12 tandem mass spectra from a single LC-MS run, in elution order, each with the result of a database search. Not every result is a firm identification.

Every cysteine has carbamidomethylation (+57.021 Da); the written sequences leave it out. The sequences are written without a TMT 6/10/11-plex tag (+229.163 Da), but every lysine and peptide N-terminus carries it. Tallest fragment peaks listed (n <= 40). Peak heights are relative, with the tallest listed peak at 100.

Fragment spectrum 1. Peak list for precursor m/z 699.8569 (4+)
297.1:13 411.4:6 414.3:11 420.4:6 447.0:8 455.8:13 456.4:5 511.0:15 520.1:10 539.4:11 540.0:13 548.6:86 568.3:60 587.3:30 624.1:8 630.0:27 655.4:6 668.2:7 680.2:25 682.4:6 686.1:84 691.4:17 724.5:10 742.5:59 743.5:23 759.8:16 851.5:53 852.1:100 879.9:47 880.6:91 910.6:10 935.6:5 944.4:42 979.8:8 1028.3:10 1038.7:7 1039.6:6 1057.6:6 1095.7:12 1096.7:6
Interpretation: ALPSGSPAQGPSGNRPQSTGLSCQGR (high)
Residues whose order the peaks leave open: A1-L2, P3-G5, P11-S12, G13-R26
Matched peaks: 414.3 b2+ | 420.4 b7++ | 455.8 b8++ | 568.3 y16+++ | 587.3 y17+++ | 630.0 y18+++ | 655.4 b5+ | 686.1 y20+++ | 724.5 b6-H2O+ | 742.5 b6+ | 743.5 b6+ isotope | 759.8 y14++ | 851.5 y16++ | 879.9 y17++ | 910.6 b8+ | 944.4 y18++ | 979.8 y19++ | 1028.3 y20++ | 1038.7 b9+ | 1095.7 b10+ or b21++

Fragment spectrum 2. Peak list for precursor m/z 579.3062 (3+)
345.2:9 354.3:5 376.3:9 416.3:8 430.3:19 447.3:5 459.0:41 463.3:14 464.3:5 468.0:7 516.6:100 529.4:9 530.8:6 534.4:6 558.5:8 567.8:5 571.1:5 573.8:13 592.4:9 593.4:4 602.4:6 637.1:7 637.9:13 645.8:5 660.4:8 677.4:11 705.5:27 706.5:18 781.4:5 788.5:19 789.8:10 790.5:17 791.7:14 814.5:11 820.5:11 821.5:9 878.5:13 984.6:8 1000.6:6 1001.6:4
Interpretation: DRNWDDIESK (very high)
Residues whose order the peaks leave open: R2-D5
Matched peaks: 345.2 b1+ | 376.3 y1+ | 459.0 b5++ | 463.3 y2+ | 464.3 y2+ isotope | 516.6 b6++ | 592.4 y3+ | 593.4 y3+ isotope | 705.5 y4+ | 820.5 y5+

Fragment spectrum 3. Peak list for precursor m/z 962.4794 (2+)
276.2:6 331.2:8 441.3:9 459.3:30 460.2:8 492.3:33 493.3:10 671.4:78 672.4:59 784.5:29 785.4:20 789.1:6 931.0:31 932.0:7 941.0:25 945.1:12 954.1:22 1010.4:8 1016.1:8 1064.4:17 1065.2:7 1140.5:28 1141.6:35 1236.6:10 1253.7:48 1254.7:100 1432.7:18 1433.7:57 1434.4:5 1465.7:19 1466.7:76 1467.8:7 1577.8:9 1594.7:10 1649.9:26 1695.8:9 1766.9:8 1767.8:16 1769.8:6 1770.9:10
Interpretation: TQPDLPATTYDSETR (high)
Residues whose order the peaks leave open: P3-D4, P6-D11, S12-E13, T14-R15
Matched peaks: 276.2 y2+ | 331.2 b1+ | 441.3 b2-H2O+ | 459.3 b2+ | 460.2 b2+ isotope | 492.3 y4+ | 493.3 y4+ isotope | 671.4 b4+ | 784.5 b5+ | 1140.5 y10+ | 1236.6 y11-NH3+ | 1253.7 y11+ | 1432.7 b11+ | 1465.7 y13+

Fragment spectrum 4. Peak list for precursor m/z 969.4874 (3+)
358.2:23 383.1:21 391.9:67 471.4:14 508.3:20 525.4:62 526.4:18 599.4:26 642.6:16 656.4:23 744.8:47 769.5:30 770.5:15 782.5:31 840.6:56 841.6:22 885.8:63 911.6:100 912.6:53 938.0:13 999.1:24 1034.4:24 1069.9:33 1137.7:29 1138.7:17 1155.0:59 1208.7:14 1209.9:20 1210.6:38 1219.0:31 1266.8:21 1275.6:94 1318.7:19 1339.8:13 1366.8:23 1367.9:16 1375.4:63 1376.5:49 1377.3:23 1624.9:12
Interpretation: QLQGLAAPEAGTQEEQEDQEPRPR (very high)
Residues whose order the peaks leave open: P8-E9, G11-E14, E15-D18, Q19-E20, P21-R24
Matched peaks: 358.2 b1+ | 391.9 y6++ | 471.4 b2+ | 508.3 y4-NH3+ | 525.4 y4+ | 526.4 y4+ isotope | 599.4 b3+ | 642.6 y10++ | 656.4 b4+ | 769.5 b5+ | 770.5 b5+ isotope | 782.5 y6+ | 840.6 b6+ | 841.6 b6+ isotope | 885.8 y15++ | 911.6 b7+ | 912.6 b7+ isotope | 1034.4 y18++ | 1069.9 y19++ | 1137.7 b9+ | 1138.7 b9+ isotope | 1155.0 y21++ | 1208.7 b10+ | 1219.0 y22++ | 1366.8 b12+ or b23++

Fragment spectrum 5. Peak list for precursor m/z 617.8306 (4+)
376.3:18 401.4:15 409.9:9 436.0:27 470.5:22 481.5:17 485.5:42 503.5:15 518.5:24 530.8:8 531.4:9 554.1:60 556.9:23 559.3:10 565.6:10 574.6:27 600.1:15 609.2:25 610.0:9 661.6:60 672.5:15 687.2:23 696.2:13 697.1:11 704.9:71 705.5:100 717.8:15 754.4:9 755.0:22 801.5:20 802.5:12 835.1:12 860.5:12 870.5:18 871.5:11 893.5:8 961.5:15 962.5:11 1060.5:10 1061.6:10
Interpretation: VTELECVSSQANAVHTHK (very high)
Residues whose order the peaks leave open: V1-E3, S9-Q10, N12-H17
Matched peaks: 376.3 y1+ | 470.5 y11+++ | 503.5 y12+++ | 518.5 y7++ | 530.8 b7++ | 531.4 a3+ | 554.1 y8++ | 556.9 y13+++ | 559.3 b3+ | 661.6 y10++ | 672.5 b4+ | 704.9 y11++ | 717.8 b11++ | 754.4 y12++ | 801.5 b5+ | 802.5 b5+ isotope | 961.5 b6+ | 962.5 b6+ isotope | 1060.5 b7+

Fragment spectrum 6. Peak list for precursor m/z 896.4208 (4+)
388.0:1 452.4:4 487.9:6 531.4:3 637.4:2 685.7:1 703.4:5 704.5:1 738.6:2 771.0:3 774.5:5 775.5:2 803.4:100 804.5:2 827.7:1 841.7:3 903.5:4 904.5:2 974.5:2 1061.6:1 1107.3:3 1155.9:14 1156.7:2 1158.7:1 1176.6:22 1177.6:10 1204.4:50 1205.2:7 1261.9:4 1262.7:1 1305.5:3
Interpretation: STLGDAEASDPPPPYSDFHPNNQESTLSHSR (high)
Residues whose order the peaks leave open: S1-L3, G4-D5, P13-R31
Matched peaks: 452.4 b7++ | 487.9 b8++ | 531.4 b3+ | 703.4 b5+ | 704.5 b5+ isotope | 738.6 y19+++ | 771.0 y20+++ | 774.5 b6+ | 775.5 b6+ isotope | 803.4 y21+++ | 841.7 y22+++ | 903.5 b7+ | 904.5 b7+ isotope | 974.5 b8+ | 1061.6 b9+ | 1107.3 y19++ | 1155.9 y20++ | 1176.6 b10+ | 1177.6 b10+ isotope | 1204.4 y21++ | 1305.5 y23++

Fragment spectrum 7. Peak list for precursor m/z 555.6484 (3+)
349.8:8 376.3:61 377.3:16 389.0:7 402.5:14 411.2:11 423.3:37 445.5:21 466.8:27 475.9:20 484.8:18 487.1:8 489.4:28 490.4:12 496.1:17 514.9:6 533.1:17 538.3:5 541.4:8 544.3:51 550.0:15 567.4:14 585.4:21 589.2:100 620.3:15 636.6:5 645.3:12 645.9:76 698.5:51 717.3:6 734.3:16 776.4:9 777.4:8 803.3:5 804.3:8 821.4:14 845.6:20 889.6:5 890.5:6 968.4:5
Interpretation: CTVGEITDALK (high)
Residues whose order the peaks leave open: C1-V3, G4-T7, D8-A9
Matched peaks: 376.3 y1+ | 377.3 y1+ isotope | 445.5 y6++ or b6++ | 489.4 y2+ | 490.4 y2+ isotope | 496.1 b7++ | 538.3 y8++ | 544.3 b8-H2O++ | 550.0 prec-H2O+++ | 589.2 b9++ | 645.3 b10++ | 776.4 y5+ or b5+

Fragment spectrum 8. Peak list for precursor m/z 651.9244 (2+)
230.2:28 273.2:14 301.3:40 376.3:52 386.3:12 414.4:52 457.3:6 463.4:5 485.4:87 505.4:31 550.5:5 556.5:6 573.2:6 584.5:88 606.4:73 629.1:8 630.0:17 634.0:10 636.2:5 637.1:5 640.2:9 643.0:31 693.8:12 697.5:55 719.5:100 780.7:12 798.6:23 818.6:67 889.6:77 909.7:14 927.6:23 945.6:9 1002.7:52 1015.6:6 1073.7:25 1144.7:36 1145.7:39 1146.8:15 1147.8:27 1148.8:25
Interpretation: ALAVLTEK (very high)
Residues whose order the peaks leave open: none
Matched peaks: 273.2 a1+ | 301.3 b1+ | 376.3 y1+ | 386.3 a2+ | 414.4 b2+ | 457.3 a3+ | 485.4 b3+ | 505.4 y2+ | 556.5 a4+ | 584.5 b4+ | 606.4 y3+ | 643.0 prec-H2O++ | 697.5 b5+ | 719.5 y4+ | 780.7 b6-H2O+ | 798.6 b6+ | 818.6 y5+ | 889.6 y6+ | 909.7 b7-H2O+ | 927.6 b7+ | 1002.7 y7+

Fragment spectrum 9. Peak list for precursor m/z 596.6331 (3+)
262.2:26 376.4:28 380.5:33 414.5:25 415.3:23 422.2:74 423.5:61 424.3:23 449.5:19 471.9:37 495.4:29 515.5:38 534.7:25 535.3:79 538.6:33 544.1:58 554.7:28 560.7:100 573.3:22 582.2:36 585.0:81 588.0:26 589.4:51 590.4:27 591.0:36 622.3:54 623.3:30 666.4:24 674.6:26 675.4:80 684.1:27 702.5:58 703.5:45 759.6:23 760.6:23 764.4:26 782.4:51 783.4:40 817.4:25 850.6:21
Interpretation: FLVLGSCCSLCSR (very high)
Residues whose order the peaks leave open: F1-V3, S12-R13
Matched peaks: 262.2 y2+ | 422.2 y3+ | 471.9 y7++ | 515.5 y8++ | 535.3 y4+ | 544.1 y9++ | 589.4 b3+ | 591.0 prec-H2O+++ | 622.3 y5+ | 684.1 b10++ | 702.5 b4+ | 759.6 b5+ | 782.4 y6+

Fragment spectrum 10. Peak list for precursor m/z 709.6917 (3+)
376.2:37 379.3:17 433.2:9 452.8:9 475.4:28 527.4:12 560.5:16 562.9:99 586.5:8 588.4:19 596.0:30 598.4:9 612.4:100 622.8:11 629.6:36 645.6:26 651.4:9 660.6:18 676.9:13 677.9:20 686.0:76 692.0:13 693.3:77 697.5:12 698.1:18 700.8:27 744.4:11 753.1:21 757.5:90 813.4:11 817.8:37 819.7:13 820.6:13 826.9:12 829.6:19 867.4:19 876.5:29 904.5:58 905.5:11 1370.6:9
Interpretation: VCEFCQAVFPPSITSR (high)
Residues whose order the peaks leave open: V1-Q6, P11-S12, I13-R16
Matched peaks: 379.3 y7++ | 452.8 y8++ | 527.4 b6++ | 562.9 b7++ | 612.4 b8++ | 660.6 y6+ | 676.9 b9-H2O++ | 686.0 b9++ | 757.5 y7+ | 817.8 b12-H2O++ | 826.9 b12++ | 904.5 y8+ | 905.5 y8+ isotope | 1370.6 b9+

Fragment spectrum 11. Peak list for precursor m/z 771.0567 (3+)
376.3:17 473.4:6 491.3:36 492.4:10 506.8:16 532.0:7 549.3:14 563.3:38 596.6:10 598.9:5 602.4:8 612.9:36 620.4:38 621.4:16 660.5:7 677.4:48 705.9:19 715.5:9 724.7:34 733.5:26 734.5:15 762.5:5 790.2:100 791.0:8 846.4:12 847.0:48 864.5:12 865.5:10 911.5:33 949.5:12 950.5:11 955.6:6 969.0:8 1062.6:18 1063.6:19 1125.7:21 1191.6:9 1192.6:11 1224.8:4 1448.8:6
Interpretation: TSEESWIEQQMLEDK (very high)
Residues whose order the peaks leave open: T1-W6
Matched peaks: 376.3 y1+ | 473.4 y2-H2O+ | 491.3 y2+ | 492.4 y2+ isotope | 532.0 b7++ | 596.6 b8++ | 602.4 y3-H2O+ | 620.4 y3+ | 621.4 y3+ isotope | 660.5 b9++ | 715.5 y4-H2O+ or b10-H2O++ | 724.7 b10++ | 733.5 y4+ | 734.5 y4+ isotope | 790.2 b11++ | 846.4 b12++ | 864.5 y5+ | 949.5 b6+ | 1062.6 b7+ | 1191.6 b8+

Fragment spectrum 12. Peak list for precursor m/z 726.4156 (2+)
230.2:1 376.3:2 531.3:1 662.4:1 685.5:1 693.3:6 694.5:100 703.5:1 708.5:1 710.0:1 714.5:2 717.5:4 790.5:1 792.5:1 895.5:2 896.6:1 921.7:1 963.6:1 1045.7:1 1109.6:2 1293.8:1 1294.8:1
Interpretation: LGGFVM[Oxidation]NILSR (low)
Matched peaks: 703.5 b5+ | 717.5 prec-H2O++

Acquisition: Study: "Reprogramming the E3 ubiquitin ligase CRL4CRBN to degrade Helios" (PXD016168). Source organism: Homo sapiens. Conditions of this sample: run type: fraction series; strain: Jurkat; material: cells; health: T-cell acute lymphoblastic leukemia cell line; time: 4 hours; tmt channels: vehicle (DMSO) x3, ALV1 1 µM, ALV2 1 µM; fraction: 8. The digestion used trypsin. Spectra from Orbitrap Fusion Lumos, fragmentation method CID. Low-resolution MS/MS; allow 0.5 m/z on fragment masses.